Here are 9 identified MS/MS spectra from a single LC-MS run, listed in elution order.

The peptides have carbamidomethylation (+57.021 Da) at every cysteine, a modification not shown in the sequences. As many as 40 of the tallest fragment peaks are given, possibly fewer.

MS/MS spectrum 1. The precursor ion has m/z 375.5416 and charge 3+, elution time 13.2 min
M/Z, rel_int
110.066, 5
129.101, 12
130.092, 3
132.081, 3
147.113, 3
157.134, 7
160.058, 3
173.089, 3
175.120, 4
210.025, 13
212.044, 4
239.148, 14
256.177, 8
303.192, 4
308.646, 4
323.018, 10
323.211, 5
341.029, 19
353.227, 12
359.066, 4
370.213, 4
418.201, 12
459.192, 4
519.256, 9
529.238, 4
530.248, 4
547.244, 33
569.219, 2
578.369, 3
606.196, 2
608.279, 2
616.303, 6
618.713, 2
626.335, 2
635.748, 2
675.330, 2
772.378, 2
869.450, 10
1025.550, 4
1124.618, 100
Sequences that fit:
1. VRPPKENER [high, 99%]
Error: -6.1 ppm | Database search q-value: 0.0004 | Source protein: Transcription termination factor Rho (rho, A0A0B5NVK1) | Location: 102-110 | Protein's organism: Bacillus thuringiensis | Observed mass: 1123.603 Da
Peak identities: 175.120 y1, 239.148 b2-NH3, 256.177 b2, 353.227 b3, 418.201 y3, 529.238 y4-H2O, 547.244 y4, 578.369 b5, 675.330 y5, 772.378 y6, 869.450 y7, 1025.550 y8

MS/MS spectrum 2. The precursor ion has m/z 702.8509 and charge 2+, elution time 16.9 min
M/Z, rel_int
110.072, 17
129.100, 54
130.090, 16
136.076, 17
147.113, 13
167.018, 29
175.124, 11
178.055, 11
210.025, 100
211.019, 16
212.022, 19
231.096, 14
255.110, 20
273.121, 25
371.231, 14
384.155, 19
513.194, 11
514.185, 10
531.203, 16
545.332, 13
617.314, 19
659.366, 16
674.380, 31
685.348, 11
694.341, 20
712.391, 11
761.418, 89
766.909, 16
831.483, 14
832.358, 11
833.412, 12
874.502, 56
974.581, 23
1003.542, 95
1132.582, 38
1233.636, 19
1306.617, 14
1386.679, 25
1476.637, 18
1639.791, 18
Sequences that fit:
1. GNTEEISEELKR [high, 99%]
Error: -1.4 ppm | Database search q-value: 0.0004 | Observed mass: 1403.687 Da
Peak identities: 231.096 internal TE, 255.110 b3-H2O, 273.121 b3, 371.231 internal ELK, 384.155 b4-H2O, 513.194 b5-H2O, 514.185 b5-NH3, 531.203 b5, 545.332 y4, 617.314 y10²⁺, 674.380 y5, 694.341 precursor-NH3²⁺, 761.418 y6, 874.502 y7, 1003.542 y8, 1132.582 y9, 1233.636 y10

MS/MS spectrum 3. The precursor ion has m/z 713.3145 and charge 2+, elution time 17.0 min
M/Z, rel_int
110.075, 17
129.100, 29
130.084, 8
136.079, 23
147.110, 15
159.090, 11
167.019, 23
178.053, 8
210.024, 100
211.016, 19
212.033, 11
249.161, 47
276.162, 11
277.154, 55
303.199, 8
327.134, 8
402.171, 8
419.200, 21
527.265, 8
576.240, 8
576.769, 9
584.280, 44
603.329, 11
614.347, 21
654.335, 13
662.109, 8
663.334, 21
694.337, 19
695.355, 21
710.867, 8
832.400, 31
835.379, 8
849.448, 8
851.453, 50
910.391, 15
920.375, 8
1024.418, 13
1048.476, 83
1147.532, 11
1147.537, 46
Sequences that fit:
1. SWKNDCWSSQK [fairly high, 90%]
Error: +0.1 ppm | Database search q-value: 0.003 | Observed mass: 1424.614 Da
Peak identities: 130.084 y1-NH3, 147.110 y1, 159.090 immonium W, 576.240 b9²⁺, 576.769 y9²⁺, 1024.418 y8

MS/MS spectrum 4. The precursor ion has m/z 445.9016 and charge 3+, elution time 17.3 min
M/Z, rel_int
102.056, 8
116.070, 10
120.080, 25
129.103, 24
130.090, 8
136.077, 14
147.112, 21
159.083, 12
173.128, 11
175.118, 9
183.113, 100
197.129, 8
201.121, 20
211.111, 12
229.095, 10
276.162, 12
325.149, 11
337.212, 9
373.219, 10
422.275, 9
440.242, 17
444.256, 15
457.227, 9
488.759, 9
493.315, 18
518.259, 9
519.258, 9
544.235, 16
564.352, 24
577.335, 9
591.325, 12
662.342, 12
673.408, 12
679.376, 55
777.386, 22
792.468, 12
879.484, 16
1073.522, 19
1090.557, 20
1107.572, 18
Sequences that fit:
1. EVNNSIDAAFKK [high, 99%]
Error: -0.0 ppm | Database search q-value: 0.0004 | Source protein: Trigger factor (tig, Q6HD53) | Location: 23-34 | Protein's organism: Bacillus thuringiensis | Observed mass: 1334.683 Da
Peak identities: 102.056 a1, 120.080 immonium F, 129.103 y1-H2O, 147.112 y1, 201.121 a2, 211.111 b2-H2O, 325.149 b3-H2O, 422.275 y3, 440.242 y8²⁺, 488.759 y9-NH3²⁺, 493.315 y4, 544.235 b5, 564.352 y5, 662.342 y6-NH3, 679.376 y6, 792.468 y7, 879.484 y8, 1090.557 y10-NH3, 1107.572 y10

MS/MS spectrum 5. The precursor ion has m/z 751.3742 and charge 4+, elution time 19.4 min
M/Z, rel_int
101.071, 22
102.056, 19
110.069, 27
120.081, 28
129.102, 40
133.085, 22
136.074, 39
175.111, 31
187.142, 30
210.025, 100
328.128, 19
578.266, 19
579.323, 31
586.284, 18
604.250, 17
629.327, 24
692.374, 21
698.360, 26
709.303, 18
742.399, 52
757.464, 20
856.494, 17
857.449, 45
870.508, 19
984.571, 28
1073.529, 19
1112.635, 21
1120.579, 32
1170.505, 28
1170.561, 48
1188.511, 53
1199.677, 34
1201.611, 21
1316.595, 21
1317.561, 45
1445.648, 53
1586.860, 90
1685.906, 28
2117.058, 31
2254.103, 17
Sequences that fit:
1. ALGHTVYDDTDEVGTTQSQNLNNIIRK [fairly high, 90%]
Error: -2.1 ppm | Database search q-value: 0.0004 | Observed mass: 3001.468 Da
Peak identities: 101.071 immonium Q, 102.056 immonium E, 110.069 immonium H, 129.102 y1-H2O, 136.074 immonium Y, 579.323 b6, 742.399 b7, 757.464 y6, 984.571 y8, 1073.529 y19²⁺, 1112.635 y9, 1170.505 b11-H2O, 1188.511 b11, 1199.677 y10, 1317.561 b12, 1586.860 y14, 1685.906 y15

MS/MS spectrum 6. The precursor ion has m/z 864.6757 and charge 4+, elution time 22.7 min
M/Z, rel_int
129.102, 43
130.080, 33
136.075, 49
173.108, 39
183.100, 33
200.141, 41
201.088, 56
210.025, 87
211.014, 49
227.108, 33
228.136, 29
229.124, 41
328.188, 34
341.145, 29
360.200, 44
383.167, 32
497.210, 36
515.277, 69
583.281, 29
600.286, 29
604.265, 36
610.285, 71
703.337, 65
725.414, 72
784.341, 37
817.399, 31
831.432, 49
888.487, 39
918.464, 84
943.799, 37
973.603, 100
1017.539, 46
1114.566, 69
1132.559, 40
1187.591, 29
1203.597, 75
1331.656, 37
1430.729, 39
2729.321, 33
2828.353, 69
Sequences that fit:
1. EAAENLVNELGKDGHDVYAVQADVSKVEDANR [fairly high, 90%]
Error: +3.9 ppm | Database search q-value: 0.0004 | Observed mass: 3454.674 Da
Peak identities: 136.075 immonium Y, 200.141 internal NL-CO, 201.088 b2, 228.136 internal NL, 360.200 y3, 604.265 y5, 610.285 b6-H2O, 703.337 y6, 831.432 y7, 918.464 y8, 1017.539 y9, 1114.566 y10-H2O, 1132.559 y10, 1203.597 y11, 1331.656 y12, 1430.729 y13, 2729.321 y25, 2828.353 y26

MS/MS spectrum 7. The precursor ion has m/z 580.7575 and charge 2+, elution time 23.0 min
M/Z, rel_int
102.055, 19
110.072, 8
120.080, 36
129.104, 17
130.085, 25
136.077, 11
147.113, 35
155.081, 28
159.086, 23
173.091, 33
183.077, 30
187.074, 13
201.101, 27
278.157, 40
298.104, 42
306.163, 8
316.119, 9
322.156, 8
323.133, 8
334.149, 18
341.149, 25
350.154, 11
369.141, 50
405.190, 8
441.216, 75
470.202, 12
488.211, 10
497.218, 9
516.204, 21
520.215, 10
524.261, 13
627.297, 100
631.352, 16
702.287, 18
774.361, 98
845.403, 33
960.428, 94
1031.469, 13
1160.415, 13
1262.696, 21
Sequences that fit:
1. EADAFWYMK [high, 99%]
Error: -0.3 ppm | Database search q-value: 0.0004 | Observed mass: 1159.500 Da
Peak identities: 102.055 a1, 120.080 immonium F, 129.104 y1-H2O, 130.085 y1-NH3, 136.077 immonium Y, 147.113 y1, 173.091 a2, 183.077 b2-H2O, 278.157 y2, 298.104 b3-H2O, 316.119 b3, 369.141 b4-H2O, 405.190 internal AFW, 441.216 y3, 497.218 internal FWY, 516.204 b5-H2O, 627.297 y4, 702.287 b6-H2O, 774.361 y5, 845.403 y6, 960.428 y7, 1031.469 y8

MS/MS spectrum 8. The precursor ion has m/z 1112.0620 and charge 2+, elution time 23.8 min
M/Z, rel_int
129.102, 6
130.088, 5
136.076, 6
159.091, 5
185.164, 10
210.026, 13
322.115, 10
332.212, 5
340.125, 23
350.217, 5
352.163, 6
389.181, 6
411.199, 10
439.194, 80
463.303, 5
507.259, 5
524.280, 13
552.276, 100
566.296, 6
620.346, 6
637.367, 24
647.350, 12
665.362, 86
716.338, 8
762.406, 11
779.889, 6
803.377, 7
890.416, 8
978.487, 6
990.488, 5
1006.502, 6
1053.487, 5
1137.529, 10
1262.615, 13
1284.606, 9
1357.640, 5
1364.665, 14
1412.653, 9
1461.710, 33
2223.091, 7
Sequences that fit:
1. SDHVLLPPPTLYSSYMFQK [high, 99%]
Error: +0.6 ppm | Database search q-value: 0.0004 | Observed mass: 2222.109 Da
Peak identities: 129.102 y1-H2O, 130.088 y1-NH3, 136.076 immonium Y, 322.115 b3-H2O, 340.125 b3, 350.217 internal HVL, 352.163 internal DHV, 411.199 a4, 439.194 b4, 463.303 internal HVLL, 524.280 a5, 552.276 b5, 637.367 a6, 647.350 b6-H2O, 665.362 b6, 716.338 y5, 762.406 b7, 779.889 y13²⁺, 803.377 y6, 890.416 y7, 1053.487 y8, 1364.665 y11, 1461.710 y12

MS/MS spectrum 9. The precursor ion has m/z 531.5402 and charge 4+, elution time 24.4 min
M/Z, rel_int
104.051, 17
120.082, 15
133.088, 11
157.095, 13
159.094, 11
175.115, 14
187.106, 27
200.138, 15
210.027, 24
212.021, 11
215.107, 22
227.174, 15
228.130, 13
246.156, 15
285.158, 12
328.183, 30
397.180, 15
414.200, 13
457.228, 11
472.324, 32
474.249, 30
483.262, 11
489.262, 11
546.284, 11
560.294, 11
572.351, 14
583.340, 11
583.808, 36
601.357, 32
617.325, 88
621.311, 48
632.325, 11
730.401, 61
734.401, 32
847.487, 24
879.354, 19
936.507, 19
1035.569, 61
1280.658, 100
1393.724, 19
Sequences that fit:
1. RPRPNVSEVMNIIGNIEGK [fairly high, 90%]
Error: -0.0 ppm | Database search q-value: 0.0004 | Source protein: Ribose-phosphate pyrophosphokinase (prs, A0AAW4HZV6) | Location: 200-218 | Protein's organism: Bacillus thuringiensis | Observed mass: 2122.132 Da
Peak identities: 104.051 immonium M, 187.106 y2-NH3, 227.174 internal II, 285.158 internal IGN, 414.200 internal GNIE, 560.294 y5, 583.808 b10²⁺, 617.325 y6, 632.325 b11-NH3²⁺, 730.401 y7, 936.507 b8, 1035.569 b9, 1280.658 b11, 1393.724 b12

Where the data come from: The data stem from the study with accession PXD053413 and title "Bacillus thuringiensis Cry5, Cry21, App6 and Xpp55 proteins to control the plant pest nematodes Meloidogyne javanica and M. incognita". The sample analysed here came from Bacillus thuringiensis. Proteolysis: trypsin. Instrument: TripleTOF 6600.